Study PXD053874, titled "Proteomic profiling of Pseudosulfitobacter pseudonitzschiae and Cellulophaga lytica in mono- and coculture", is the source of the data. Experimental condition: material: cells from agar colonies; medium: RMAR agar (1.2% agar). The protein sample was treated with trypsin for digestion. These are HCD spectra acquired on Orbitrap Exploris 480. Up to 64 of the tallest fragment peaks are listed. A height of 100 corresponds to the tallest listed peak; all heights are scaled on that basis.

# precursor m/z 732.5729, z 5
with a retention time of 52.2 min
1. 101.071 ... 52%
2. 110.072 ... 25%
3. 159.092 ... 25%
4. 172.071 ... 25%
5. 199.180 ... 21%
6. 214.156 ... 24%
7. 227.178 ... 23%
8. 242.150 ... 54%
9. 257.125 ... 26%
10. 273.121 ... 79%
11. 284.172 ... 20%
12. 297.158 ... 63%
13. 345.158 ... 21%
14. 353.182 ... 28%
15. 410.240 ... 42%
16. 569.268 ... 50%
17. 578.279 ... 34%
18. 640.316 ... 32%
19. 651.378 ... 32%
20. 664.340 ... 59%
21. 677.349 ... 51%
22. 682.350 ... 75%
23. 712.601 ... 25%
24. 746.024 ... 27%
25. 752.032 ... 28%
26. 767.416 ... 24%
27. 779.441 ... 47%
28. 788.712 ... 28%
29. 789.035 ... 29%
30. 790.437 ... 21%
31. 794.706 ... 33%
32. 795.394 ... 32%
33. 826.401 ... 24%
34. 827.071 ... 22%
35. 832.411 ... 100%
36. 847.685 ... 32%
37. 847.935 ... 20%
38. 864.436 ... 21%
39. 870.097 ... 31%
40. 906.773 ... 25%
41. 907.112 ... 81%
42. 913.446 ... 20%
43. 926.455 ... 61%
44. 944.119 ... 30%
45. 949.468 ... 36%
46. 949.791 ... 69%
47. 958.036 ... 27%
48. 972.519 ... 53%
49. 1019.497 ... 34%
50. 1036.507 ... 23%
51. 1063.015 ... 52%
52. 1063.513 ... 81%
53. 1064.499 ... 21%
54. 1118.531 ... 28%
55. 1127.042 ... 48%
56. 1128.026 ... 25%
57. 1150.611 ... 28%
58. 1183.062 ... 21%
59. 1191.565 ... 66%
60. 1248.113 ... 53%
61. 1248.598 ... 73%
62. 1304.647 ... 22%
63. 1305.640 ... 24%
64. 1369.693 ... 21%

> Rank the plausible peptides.
NGTPAQILQQILEQSWTLDKDDKDMIVMYHK
Assignment confidence: confident

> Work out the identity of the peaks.
101.071 imm(Q); 110.072 imm(H); 159.092 imm(W); 172.071 b2; 199.180 internal-IL-CO; 214.156 internal-QI-CO; 227.178 internal-IL; 242.150 internal-QI; 257.125 internal-QQ; 273.121 b3; 284.172 y2; 297.158 internal-PAQ; 410.240 internal-PAQI; 569.268 b6; 578.279 y4; 640.316 y10²⁺; 664.340 b7-H2O; 677.349 y5; 682.350 b7; 790.437 y6; 794.706 y19³⁺; 832.411 y20³⁺; 870.097 y21³⁺; 913.446 b24³⁺; 926.455 y15²⁺; 1019.497 y16²⁺; 1036.507 y8; 1063.015 y17²⁺; 1063.513 y17²⁺ 13C; 1118.531 y18-NH3²⁺; 1127.042 y18²⁺; 1183.062 y19-NH3²⁺; 1191.565 y19²⁺; 1248.113 b22²⁺; 1304.647 y21²⁺; 1369.693 b24²⁺

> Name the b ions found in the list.
b2, b3, b6, b7, b22 and b24.

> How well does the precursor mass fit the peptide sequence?
By calculation the m/z is 732.5707, which means an error of +3.0 ppm.